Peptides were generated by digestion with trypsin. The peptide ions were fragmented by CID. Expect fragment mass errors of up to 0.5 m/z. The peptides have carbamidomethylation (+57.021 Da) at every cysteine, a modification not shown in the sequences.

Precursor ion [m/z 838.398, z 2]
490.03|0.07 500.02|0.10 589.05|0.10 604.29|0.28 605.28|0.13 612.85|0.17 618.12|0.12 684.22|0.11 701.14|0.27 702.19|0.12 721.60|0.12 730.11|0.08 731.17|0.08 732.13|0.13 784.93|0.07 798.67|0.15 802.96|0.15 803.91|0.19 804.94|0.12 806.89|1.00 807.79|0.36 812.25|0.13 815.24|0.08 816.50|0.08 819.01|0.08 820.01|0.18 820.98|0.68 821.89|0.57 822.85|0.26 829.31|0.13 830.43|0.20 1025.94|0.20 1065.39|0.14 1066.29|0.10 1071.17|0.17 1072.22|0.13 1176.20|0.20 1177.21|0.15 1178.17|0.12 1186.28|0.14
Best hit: NTANVSDENIQESVR
Match confidence: probable
Mods: none; Elemental formula: C66H110N22O29; Observed mass: 1674.781 Da; Stretches of unproven order: N1-V5, S6-I10, E12-R15
Peak identities:
- prec-H2O²⁺, 829.31
- y5, 618.12
- b7-H2O, 684.22
- y10²⁺, 589.05
- b5, 500.02
- y4, 490.03